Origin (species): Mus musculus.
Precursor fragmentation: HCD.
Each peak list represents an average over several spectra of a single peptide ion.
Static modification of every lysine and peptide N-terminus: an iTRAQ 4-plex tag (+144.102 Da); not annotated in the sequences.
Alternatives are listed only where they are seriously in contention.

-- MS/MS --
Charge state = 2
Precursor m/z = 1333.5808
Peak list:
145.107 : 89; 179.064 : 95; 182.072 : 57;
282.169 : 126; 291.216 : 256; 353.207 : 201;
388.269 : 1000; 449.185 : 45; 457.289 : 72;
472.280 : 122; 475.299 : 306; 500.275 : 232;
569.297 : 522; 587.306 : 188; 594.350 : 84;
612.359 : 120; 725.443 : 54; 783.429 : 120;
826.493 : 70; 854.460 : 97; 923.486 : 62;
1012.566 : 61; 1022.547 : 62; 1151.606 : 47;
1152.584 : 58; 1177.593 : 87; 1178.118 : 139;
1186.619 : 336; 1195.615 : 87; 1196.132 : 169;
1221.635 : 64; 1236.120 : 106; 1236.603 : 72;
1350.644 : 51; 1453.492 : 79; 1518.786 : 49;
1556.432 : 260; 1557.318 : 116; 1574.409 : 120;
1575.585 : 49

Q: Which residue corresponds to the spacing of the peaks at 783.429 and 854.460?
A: It works out to 71.031, which fits alanine (A) (residue mass 71.037).

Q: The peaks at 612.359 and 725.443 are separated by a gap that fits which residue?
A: The spacing comes out at 113.084. That corresponds to leucine or isoleucine (L/I), residue mass 113.084.

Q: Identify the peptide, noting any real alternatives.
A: HAFSPVAS(ph)VES(ph)AS(ph)GETLHSPK (0.98)

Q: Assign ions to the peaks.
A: y2 (388.27) | b4-H2O (569.30) | y3 (475.30) | y1 (291.22) | b3 (500.28) | b2 (353.21) | b4 (587.31) | b1 (282.17) | a3 (472.28) | b6 (783.43) | y4 (612.36) | b7 (854.46) | whole tag (145.11) | y4-H2O (594.35) | y3-H2O (457.29) | y6 (826.49) | b8-H3PO4 (923.49) | b9-H3PO4 (1022.55) | y8 (1012.57) | y5 (725.44) | b10-H3PO4 (1151.61)